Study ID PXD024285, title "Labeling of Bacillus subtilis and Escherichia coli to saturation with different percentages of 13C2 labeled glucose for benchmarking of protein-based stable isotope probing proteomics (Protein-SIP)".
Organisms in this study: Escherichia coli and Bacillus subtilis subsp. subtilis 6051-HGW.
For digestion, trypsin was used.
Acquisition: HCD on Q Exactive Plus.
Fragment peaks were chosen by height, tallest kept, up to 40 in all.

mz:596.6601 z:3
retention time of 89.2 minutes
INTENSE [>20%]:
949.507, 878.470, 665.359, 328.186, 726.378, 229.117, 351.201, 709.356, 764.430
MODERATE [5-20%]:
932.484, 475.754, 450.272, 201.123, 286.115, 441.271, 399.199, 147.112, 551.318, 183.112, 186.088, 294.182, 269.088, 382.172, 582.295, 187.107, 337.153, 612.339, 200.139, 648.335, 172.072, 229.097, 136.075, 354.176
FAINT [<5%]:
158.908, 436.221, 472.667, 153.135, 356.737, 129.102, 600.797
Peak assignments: 129.10 y_1-H2O | 147.11 y_1 | 172.07 int GN | 186.09 int AN | 201.12 a_2 | 229.12 b_2 | 286.12 int GNN | 294.18 y_2 | 328.19 b_3 | 351.20 y_3 | 399.20 int IGNN | 441.27 b_4 | 450.27 y_4 | 551.32 y_5 | 612.34 b_6 | 648.34 y_6-NH3 | 665.36 y_6 | 709.36 b_7-NH3 | 726.38 b_7 | 764.43 y_7 | 878.47 y_8 | 932.48 y_9-NH3 | 949.51 y_9
Best candidate: LDVIGNNIANVNTVGFK - 0.99
PTMs: none; Elemental formula: C79H130N22O25; Theoretical neutral mass: 1786.9577 Da; Precursor mass error: +0.4 ppm; Share of listed intensity explained: 84%; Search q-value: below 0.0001; From protein: Flagellar basal-body rod protein FlgG (flgG, P23446); Protein's organism: Bacillus subtilis